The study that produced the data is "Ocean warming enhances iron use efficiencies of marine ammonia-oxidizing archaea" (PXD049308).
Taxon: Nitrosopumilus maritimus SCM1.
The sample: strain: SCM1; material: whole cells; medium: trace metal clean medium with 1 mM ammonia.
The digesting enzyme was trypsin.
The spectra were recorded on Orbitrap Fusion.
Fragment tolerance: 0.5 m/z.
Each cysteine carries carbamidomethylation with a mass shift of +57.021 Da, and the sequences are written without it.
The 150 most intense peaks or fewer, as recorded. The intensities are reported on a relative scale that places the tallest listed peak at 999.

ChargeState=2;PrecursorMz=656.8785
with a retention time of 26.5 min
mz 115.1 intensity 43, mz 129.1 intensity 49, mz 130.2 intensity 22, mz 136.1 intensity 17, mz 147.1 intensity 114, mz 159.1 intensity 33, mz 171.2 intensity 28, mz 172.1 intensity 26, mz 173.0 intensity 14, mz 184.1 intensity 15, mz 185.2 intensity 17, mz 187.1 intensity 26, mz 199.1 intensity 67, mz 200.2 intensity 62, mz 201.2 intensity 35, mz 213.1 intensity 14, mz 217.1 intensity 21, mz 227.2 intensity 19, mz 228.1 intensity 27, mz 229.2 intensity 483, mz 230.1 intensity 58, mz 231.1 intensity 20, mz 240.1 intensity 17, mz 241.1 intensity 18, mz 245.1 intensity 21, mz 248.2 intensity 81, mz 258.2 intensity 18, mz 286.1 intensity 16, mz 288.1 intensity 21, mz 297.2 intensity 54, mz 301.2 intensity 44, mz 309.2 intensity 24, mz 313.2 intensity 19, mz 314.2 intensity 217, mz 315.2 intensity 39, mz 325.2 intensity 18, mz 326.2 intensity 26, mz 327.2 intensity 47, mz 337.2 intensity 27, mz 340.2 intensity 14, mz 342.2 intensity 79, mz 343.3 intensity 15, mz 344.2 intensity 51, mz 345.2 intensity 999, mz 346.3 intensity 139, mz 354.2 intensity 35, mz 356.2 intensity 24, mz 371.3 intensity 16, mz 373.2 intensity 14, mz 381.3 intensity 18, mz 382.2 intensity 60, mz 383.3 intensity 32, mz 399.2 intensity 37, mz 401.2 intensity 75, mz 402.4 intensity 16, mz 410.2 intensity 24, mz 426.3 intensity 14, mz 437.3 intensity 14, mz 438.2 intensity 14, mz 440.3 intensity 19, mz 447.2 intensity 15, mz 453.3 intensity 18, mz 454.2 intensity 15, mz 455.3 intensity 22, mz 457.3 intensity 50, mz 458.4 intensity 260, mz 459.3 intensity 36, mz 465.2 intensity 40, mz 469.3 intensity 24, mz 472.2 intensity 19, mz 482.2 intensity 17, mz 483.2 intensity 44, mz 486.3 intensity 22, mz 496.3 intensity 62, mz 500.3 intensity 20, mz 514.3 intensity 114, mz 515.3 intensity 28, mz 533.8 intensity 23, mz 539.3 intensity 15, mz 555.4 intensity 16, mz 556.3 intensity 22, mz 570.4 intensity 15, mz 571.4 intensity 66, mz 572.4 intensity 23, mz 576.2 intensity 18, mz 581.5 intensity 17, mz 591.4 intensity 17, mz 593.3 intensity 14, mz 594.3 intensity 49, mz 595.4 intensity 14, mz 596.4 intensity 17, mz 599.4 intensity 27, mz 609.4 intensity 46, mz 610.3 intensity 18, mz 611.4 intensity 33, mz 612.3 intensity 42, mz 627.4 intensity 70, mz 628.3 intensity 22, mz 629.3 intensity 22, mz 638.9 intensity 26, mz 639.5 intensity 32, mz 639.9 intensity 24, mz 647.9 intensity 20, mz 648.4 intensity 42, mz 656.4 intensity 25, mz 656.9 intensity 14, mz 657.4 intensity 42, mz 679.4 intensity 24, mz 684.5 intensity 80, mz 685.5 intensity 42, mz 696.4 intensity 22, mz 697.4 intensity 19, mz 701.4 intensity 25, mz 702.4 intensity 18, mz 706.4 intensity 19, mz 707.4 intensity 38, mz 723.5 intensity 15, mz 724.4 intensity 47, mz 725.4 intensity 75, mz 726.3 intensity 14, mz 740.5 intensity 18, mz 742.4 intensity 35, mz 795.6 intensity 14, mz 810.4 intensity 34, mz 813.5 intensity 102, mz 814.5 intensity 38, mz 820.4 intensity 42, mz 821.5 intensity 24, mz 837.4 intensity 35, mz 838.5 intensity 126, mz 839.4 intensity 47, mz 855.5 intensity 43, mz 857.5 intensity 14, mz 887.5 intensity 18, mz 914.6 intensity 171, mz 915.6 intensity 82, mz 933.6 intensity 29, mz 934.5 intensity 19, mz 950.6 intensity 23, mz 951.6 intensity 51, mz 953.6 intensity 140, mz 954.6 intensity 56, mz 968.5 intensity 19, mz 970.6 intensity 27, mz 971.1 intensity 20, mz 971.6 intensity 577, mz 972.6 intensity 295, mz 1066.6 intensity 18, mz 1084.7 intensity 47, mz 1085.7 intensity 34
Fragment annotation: 147.1 -> y1 +K, 248.2 -> y2 +T, 345.2 -> y3 +P, 458.4 -> y4 +I, 571.4 -> y5 +I, 684.5 -> y6 +I, 813.5 -> y7 +E, 914.6 -> y8 +T, 971.6 -> y9 +G, 1084.7 -> y10 +L, 115.1 -> b2 +GG, 229.2 -> b3 +N, 342.2 -> b4 +L, 399.2 -> b5 +G, 629.3 -> b7 +TE, 742.4 -> b8 +I, 855.5 -> b9 +I, 129.1 -> y1-H2O, 327.2 -> y3-H2O, 953.6 -> y9-H2O, 382.2 -> b5-NH3, 483.2 -> b6-NH3, 611.4 -> b7-H2O, 612.3 -> b7-NH3, 724.4 -> b8-H2O, 725.4 -> b8-NH3, 837.4 -> b9-H2O, 838.5 -> b9-NH3, 950.6 -> b10-H2O, 951.6 -> b10-NH3, 314.2 -> a4, 459.3 -> y4 isotope, 572.4 -> y5 isotope, 685.5 -> y6 isotope, 726.3 -> b8-NH3 isotope, 814.5 -> y7 isotope, 839.4 -> b9-NH3 isotope, 915.6 -> y8 isotope, 972.6 -> y9 isotope, 1085.7 -> y10 isotope
Proposed peptide: GGNLGTEIIIPTK (almost certain, 99%)
Modified residues: none; Formula: C58H101N15O19; Calculated monoisotopic mass: 1311.7398 Da; Mass error: +2.0 ppm; Explained intensity: 61%; Cleavages seen: 11 of 12; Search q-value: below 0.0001; Protein: Uridylate kinase (pyrH, A9A2S4); Protein's organism: Nitrosopumilus maritimus; Precursor neutral mass: 1311.742 Da; Order not fixed by the main ion series: none